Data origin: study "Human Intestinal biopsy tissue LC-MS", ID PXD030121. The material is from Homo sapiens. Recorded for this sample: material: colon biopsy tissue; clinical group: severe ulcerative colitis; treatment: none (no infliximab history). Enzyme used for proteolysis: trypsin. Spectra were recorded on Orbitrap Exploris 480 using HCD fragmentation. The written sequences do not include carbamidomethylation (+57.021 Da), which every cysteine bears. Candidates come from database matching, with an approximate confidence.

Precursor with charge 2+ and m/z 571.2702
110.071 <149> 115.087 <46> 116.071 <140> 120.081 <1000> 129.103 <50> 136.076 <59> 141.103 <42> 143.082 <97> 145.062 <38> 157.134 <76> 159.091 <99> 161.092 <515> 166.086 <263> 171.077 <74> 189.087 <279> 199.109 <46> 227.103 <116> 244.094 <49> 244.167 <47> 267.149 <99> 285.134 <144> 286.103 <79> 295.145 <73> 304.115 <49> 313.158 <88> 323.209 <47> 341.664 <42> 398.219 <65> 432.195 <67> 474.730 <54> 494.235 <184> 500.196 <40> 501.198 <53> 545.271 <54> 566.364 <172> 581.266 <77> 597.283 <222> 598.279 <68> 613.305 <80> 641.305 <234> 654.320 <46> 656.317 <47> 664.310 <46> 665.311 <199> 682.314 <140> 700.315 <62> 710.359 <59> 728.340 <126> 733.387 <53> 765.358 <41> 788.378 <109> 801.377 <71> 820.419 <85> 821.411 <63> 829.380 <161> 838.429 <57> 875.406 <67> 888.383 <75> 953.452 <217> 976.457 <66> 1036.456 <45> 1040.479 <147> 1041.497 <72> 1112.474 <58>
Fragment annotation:
- 110.071: imm H
- 120.081: imm F
- 161.092: a2
- 166.086: y1
- 171.077: b2-H2O
- 189.087: b2
- 244.094: internal DQ
- 285.134: internal HF
- 286.103: b3-H2O
- 295.145: y2-H2O
- 304.115: b3
- 313.158: y2
- 341.664: b6++
- 398.219: internal IHF
- 494.235: internal DQIH
- 597.283: y4
- 654.320: a6
- 664.310: b6-H2O
- 682.314: b6
- 710.359: y5
- 821.411: y6-NH3
- 829.380: b7
- 838.429: y6
- 953.452: y7
- 976.457: b8
- 1040.479: y8
First choice: TSDQIHFFF (very high, 99%)
Molecular formula: C55H72N12O15 | Monoisotopic mass: 1140.5240 Da | Precursor mass error: +1.6 ppm | Share of listed intensity explained: 59% | Bond coverage: 8 of 8 | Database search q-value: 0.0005 | Observed mass: 1140.526 Da